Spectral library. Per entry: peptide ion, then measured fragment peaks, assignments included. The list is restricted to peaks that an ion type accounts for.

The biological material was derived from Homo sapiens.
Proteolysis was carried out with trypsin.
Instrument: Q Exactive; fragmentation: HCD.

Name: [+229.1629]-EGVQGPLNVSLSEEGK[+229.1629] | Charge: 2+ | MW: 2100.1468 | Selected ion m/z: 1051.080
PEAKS
(230.17 100) <cleaved tag>
(331.22 9) <a1>
(359.21 21) <b1>
(376.28 43) <y1>
(416.23 9) <b2>
(433.30 20) <y2>
(487.31 10) <a3>
(515.30 21) <b3>
(545.31 12) <y3-NH3>
(562.35 10) <y3>
(615.36 8) <a4>
(643.36 23) <b4>
(700.38 16) <b5>
(778.41 13) <y5>
(891.49 10) <y6>
(978.54 23) <y7>
(1024.55 11) <b8>
(1042.06 9) <prec-H2O++>
(1042.56 18) <prec-NH3++>
(1123.61 12) <b9>
(1210.64 4) <b10>
(1305.73 4) <b11-H2O>
(1458.78 8) <y12>
ID confidence: 99%